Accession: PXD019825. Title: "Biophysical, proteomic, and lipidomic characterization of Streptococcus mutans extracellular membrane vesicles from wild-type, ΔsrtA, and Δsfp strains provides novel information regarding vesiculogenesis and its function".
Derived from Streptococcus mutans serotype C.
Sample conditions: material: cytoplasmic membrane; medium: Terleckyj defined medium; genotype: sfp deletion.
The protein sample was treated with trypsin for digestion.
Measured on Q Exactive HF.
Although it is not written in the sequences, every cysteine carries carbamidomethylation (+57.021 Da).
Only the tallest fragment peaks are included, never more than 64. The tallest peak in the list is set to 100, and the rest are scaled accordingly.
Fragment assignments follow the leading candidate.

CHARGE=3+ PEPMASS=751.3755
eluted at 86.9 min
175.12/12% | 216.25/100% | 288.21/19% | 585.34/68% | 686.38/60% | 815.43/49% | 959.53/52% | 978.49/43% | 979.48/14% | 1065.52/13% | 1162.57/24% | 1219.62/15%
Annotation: 175.12 y1, 288.21 y2, 585.34 y5, 686.38 y6, 815.43 y7, 978.49 y8, 1065.52 y9, 1162.57 y10, 1219.62 y11
Match: LDEGVYIGVSGPSYETPAEIR (90%)
Elemental formula: C100H154N24O35
Calculated monoisotopic mass: 2251.1008 Da
Cleavages seen: 9 of 20
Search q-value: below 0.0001
Source protein: Purine nucleoside phosphorylase (IGS65_002175, A0AAX1K3F8)
Protein positions: 177-197
Organism: Streptococcus mutans
Neutral mass: 2251.105 Da